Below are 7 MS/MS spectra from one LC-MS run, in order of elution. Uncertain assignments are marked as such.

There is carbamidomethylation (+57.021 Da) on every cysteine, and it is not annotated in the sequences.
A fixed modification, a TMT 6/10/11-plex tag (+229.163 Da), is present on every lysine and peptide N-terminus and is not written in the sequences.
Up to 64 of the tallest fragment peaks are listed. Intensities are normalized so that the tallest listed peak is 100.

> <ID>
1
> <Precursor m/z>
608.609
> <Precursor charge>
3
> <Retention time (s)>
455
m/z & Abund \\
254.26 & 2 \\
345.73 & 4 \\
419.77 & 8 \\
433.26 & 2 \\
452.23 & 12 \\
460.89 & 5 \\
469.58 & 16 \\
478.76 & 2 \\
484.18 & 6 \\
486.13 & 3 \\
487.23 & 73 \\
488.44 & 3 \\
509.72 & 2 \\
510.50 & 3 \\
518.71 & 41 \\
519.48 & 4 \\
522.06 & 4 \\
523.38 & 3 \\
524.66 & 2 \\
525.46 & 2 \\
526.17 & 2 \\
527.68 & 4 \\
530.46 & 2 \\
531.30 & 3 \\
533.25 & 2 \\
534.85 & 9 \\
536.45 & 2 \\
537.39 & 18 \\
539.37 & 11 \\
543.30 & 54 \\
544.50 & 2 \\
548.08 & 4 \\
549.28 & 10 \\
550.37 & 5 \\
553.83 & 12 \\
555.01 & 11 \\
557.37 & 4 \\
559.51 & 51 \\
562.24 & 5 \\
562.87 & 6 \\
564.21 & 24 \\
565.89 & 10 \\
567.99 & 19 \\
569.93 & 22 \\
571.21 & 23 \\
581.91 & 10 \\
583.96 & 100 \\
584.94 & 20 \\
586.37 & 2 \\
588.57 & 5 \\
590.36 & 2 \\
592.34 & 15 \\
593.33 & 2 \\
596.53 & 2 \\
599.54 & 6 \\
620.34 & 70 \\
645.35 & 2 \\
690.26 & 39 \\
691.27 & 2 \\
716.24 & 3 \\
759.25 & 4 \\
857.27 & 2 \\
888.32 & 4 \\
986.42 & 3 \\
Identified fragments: 345.73 = y4++, 419.77 = b5++, 433.26 = y2, 484.18 = b6++, 487.23 = b3-H3PO4, 518.71 = b7-H3PO4++, 557.37 = a3, 567.99 = b7++, 620.34 = y8++, 690.26 = y4, 691.27 = y4 13C, 857.27 = y5, 986.42 = y6
Proposed sequence: SST[Phospho]PRES[Phospho]PCGK, 0.80; alternatively S[Phospho]STPRES[Phospho]PCGK, 0.10
The site of the modification is ambiguous.

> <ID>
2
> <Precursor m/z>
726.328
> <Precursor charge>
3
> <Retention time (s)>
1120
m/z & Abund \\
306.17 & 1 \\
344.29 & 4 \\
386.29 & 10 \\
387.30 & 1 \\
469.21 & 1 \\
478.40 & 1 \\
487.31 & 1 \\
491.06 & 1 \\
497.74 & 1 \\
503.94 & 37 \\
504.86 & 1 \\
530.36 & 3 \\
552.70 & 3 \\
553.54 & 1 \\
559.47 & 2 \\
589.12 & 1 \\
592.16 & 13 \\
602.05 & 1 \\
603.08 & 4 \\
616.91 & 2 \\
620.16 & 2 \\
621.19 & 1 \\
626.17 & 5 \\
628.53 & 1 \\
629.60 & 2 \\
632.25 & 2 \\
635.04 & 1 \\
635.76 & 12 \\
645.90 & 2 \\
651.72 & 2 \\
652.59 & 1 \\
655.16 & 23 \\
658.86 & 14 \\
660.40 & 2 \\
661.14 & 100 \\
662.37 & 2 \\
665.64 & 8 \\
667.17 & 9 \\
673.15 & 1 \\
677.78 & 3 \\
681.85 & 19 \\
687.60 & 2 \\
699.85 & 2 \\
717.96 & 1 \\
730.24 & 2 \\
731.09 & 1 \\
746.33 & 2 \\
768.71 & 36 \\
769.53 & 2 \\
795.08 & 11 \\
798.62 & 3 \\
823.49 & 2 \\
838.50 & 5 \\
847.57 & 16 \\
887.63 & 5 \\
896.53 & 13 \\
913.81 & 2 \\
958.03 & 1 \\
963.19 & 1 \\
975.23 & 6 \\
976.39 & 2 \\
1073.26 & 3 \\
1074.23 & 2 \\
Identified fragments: 386.29 = b1, 387.30 = b1 13C, 503.94 = b5-H3PO4++, 592.16 = b11+++, 635.76 = b12+++, 658.86 = b13-H3PO4+++, 681.85 = b8-H3PO4++, 795.08 = b9++, 823.49 = b10++, 838.50 = b11-H3PO4++, 847.57 = y13-H3PO4++ or y12++, 896.53 = y13++, 975.23 = y9-H3PO4, 1073.26 = y9, 1074.23 = y9 13C
Proposed sequence: RPPKS[Phospho]PEEEGQMS[Phospho]S, 0.60; alternatively RPPKS[Phospho]PEEEGQMSS[Phospho], 0.40
The site of the modification is ambiguous.

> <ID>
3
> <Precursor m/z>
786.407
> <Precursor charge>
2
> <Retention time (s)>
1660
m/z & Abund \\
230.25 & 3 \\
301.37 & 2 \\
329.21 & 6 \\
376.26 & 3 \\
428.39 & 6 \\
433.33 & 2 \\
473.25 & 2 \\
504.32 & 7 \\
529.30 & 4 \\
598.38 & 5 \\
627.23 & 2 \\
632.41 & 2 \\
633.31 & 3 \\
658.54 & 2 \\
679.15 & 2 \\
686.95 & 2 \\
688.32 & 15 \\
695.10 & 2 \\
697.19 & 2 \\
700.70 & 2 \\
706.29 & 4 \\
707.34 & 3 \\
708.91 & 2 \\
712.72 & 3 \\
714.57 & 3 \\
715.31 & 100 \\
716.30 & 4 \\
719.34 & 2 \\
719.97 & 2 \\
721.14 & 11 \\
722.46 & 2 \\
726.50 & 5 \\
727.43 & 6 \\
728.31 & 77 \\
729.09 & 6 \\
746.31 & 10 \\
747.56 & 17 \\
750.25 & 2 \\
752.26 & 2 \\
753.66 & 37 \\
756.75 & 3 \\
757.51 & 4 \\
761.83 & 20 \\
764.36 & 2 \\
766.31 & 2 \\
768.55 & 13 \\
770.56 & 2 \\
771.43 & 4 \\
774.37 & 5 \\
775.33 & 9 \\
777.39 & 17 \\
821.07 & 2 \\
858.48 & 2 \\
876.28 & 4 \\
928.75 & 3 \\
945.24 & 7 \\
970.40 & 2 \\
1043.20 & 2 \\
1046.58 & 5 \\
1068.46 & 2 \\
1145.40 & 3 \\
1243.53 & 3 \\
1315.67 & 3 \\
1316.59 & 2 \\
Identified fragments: 329.21 = b1, 376.26 = y1, 428.39 = b2, 433.33 = y2, 473.25 = y7-H3PO4++, 504.32 = y3, 529.30 = b3, 598.38 = b4-H3PO4, 633.31 = y4, 727.43 = b5-H3PO4, 747.56 = y5, 777.39 = prec-H2O++, 858.48 = y6-H2O, 970.40 = b7-H3PO4, 1046.58 = y8-H3PO4, 1068.46 = b7, 1145.40 = y9-H3PO4, 1243.53 = y9
Proposed sequence: VVTS[Phospho]ENEAGK, 0.99
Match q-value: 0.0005

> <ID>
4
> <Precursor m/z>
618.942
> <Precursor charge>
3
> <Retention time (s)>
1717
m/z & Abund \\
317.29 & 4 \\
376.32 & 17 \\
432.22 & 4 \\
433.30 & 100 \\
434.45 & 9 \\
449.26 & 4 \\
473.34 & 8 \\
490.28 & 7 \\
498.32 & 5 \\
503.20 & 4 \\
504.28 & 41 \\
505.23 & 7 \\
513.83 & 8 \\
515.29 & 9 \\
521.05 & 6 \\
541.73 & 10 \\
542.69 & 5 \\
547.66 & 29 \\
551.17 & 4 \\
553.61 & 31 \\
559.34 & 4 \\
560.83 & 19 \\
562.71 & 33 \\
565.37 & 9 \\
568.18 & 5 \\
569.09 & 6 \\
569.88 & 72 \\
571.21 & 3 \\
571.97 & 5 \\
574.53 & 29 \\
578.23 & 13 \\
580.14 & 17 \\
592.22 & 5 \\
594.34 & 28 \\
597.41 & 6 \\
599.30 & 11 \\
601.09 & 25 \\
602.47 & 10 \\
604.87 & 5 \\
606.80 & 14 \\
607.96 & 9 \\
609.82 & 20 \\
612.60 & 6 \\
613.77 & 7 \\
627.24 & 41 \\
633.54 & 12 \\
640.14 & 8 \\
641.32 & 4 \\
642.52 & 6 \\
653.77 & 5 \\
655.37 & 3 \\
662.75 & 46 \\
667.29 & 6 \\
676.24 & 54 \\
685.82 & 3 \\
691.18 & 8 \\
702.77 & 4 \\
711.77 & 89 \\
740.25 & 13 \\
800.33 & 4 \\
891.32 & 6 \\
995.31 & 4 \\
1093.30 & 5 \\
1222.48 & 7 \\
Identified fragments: 317.29 = y4++, 376.32 = y1, 433.30 = y2, 434.45 = y2 13C, 504.28 = y3, 505.23 = y3 13C, 515.29 = b3, 547.66 = b7++, 562.71 = b8-H3PO4++, 578.23 = y8-H2O++, 627.24 = b9-H3PO4++, 633.54 = y4, 662.75 = b10-H3PO4++, 667.29 = b9-H2O++, 676.24 = b9++, 702.77 = b10-H2O++, 711.77 = b10++, 740.25 = b11++, 891.32 = y6, 1093.30 = b7, 1222.48 = b8
Proposed sequence: TIAS[Phospho]DS[Phospho]EEEAGK, 0.90; alternatively T[Phospho]IASDS[Phospho]EEEAGK, 0.05
The site of the modification is ambiguous.

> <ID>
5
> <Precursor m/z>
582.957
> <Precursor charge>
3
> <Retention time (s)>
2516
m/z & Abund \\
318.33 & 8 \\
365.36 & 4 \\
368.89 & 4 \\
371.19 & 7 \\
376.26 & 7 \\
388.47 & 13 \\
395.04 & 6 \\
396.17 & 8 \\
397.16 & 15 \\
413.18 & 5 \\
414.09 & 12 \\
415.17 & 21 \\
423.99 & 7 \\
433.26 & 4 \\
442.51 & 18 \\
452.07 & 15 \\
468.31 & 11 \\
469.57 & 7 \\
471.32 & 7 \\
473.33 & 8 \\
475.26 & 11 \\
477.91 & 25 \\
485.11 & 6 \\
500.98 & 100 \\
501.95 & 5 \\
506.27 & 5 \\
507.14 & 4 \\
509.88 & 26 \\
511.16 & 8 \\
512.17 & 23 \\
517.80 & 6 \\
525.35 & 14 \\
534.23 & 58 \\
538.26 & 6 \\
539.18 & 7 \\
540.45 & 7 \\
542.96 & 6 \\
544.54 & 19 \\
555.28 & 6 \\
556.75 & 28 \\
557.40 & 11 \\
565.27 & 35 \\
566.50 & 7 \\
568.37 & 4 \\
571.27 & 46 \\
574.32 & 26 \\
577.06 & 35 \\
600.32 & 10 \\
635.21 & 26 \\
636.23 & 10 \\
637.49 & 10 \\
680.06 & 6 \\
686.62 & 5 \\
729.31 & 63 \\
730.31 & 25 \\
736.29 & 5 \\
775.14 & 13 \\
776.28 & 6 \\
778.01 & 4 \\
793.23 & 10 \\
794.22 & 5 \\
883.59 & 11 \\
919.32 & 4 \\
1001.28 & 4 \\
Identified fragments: 318.33 = y5++, 371.19 = y3, 397.16 = y7++, 471.32 = b2, 477.91 = b7++, 500.98 = y10-H2O++, 506.27 = b8++, 509.88 = y10++, 525.35 = y11-H3PO4++, 538.26 = y4, 556.75 = b9++, 565.27 = y11-H2O++, 574.32 = y11++, 577.06 = prec-H2O+++, 600.32 = b3, 635.21 = y5, 636.23 = y5 13C, 729.31 = b4, 730.31 = b4 13C, 736.29 = y6, 793.23 = y7, 794.22 = y7 13C, 883.59 = b6
Proposed sequence: QLEEPGAGTPS[Phospho]PVR, 0.95
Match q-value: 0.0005

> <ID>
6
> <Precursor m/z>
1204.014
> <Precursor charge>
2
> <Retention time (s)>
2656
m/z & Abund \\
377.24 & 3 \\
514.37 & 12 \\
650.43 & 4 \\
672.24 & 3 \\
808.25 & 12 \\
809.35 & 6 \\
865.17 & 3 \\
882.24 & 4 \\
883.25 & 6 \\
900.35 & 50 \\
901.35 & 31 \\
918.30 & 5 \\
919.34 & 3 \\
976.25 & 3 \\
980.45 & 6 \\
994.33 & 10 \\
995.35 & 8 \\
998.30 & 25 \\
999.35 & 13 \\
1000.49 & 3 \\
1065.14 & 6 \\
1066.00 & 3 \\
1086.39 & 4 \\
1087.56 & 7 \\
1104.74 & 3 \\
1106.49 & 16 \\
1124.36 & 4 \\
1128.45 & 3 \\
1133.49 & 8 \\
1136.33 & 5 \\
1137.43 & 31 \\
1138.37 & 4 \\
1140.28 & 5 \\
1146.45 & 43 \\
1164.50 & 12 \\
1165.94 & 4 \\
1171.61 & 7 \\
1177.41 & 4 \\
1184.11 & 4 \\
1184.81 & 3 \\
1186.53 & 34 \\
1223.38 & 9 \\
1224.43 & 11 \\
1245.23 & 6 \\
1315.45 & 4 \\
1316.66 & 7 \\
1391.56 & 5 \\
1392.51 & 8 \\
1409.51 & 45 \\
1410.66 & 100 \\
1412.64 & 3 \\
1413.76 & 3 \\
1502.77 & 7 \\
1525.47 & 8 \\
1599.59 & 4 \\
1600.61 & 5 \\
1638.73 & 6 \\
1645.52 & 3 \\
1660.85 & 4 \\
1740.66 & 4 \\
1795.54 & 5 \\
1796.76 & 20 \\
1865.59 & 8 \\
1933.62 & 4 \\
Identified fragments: 377.24 = y3, 514.37 = b3-H3PO4, 672.24 = b5-H3PO4, 808.25 = y8, 809.35 = y8 13C, 883.25 = b6, 900.35 = b7-H3PO4, 901.35 = b7-H3PO4 13C, 976.25 = y9-H2O, 980.45 = b7-H2O, 994.33 = y9, 995.35 = y9 13C, 998.30 = b7, 999.35 = b7 13C, 1086.39 = b9-H3PO4, 1136.33 = y11, 1223.38 = y12, 1315.45 = b12-H3PO4, 1391.56 = y14-H2O, 1392.51 = y14-NH3, 1409.51 = y14, 1599.59 = b13, 1740.66 = b15-NH3
Proposed sequence: SQS[Phospho]GTLDGESAAWSASGEDSR, 0.55; alternatively S[Phospho]QSGTLDGESAAWSASGEDSR, 0.40
The site of the modification is ambiguous.

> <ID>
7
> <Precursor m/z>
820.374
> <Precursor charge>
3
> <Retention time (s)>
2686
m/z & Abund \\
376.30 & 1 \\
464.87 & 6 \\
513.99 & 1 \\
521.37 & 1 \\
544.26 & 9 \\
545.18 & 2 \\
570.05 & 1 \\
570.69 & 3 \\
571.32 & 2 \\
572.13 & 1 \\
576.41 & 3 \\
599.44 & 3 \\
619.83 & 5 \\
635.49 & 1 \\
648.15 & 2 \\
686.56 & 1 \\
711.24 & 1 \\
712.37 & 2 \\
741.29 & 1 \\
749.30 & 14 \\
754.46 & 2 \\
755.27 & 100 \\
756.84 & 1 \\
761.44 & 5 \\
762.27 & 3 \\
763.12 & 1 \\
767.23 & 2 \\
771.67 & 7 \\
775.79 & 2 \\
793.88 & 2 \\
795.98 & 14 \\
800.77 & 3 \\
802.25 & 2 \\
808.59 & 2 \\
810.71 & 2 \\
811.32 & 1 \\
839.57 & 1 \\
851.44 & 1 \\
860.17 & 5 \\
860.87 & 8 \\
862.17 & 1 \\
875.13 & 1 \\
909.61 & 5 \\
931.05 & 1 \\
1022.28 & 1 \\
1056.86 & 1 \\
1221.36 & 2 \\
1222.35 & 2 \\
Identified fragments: 464.87 = b7-H3PO4++, 544.26 = y5, 545.18 = y5 13C, 599.44 = b10-H3PO4++, 619.83 = b9++, 712.37 = b12-H3PO4++, 754.46 = a5, 761.44 = b12++, 909.61 = b16-H3PO4++
Proposed sequence: S[Phospho]AASREDLVGPEVGAS[Phospho]PQSGR, 0.50; alternatively SAAS[Phospho]REDLVGPEVGAS[Phospho]PQSGR, 0.40
The site of the modification is ambiguous.

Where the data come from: The sample derives from Homo sapiens. The study examines how short (3 h) amino acid withdrawal remodels the phosphoproteome of cytosolic and nuclear fractions of HEK293T cells. Fractionated samples from fed and starved cells were combined by TMT labelling, enriched for phosphopeptides and split into high-pH fractions. Sample details: strain: HEK293T; material: cells; extract: phosphopeptide enrichment (Fe-NTA); fraction: 2. Digestion: trypsin. Precursors were fragmented using CID; instrument: Orbitrap Fusion Lumos. Fragments were measured at unit resolution, so match them within 0.5 m/z.